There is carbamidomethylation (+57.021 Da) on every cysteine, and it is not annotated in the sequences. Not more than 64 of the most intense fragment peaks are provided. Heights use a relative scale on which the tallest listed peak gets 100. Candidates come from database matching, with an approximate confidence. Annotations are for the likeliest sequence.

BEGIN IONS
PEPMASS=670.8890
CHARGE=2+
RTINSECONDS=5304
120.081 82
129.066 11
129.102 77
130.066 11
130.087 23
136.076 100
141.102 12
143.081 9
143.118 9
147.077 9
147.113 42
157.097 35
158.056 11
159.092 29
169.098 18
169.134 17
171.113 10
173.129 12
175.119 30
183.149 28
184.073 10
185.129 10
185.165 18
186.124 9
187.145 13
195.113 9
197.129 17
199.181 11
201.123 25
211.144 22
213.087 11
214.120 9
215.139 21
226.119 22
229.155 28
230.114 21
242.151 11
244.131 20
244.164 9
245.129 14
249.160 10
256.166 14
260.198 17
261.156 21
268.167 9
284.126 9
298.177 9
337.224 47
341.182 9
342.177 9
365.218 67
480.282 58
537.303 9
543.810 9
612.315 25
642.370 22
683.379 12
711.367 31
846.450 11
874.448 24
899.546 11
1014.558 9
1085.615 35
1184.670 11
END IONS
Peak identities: 147.113 is y1, 260.198 is y2, 899.546 is y7, 1085.615 is y9, 1184.670 is y10, 157.097 is b1, 256.166 is b2, 130.087 is y1-17, 129.102 is a1, 159.092 is imm. W
Possible peptides: {"[Carbamyl]-LVGEWSRPILK": "85%"}
Modifications: carbamylation on the N-terminus | Formula: C62H101N17O16 | Theoretical neutral mass: 1339.7612 Da | Bonds covered: 5 of 10 | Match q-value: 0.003 | Neutral mass: 1339.763 Da

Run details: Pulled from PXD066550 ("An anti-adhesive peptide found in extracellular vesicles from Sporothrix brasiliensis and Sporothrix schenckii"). Sample species: Sporothrix sp. Proteins were cut into peptides with trypsin. Setup: Orbitrap Exploris 480, HCD.